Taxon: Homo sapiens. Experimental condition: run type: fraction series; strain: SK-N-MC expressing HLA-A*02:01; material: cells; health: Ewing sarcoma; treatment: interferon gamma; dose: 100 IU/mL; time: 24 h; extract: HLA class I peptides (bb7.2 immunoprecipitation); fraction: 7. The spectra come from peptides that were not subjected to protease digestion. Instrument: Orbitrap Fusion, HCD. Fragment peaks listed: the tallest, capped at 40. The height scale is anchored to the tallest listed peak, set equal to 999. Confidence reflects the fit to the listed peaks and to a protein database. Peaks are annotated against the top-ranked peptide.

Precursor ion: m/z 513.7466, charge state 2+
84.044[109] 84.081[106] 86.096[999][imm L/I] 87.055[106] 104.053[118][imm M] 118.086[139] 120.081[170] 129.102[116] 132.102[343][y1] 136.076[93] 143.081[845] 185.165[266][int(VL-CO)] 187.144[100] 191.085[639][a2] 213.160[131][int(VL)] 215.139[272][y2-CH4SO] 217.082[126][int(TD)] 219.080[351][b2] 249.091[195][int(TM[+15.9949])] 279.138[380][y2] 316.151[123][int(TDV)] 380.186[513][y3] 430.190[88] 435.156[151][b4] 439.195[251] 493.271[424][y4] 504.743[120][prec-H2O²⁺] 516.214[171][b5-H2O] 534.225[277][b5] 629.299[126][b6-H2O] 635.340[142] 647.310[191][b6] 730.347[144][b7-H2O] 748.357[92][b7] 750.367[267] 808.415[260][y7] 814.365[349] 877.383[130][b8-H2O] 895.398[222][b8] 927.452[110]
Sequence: SMTDVLTM[+15.9949]L (confidence 0.99)
Modified residues: oxidation on M8
Elemental formula: C42H75N9O16S2
Mass error: +1.3 ppm
Matched intensity: 69%
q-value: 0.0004
Protein: Sickle tail protein homolog (KIAA1217, Q5T5P2)
Measured neutral mass: 1025.479 Da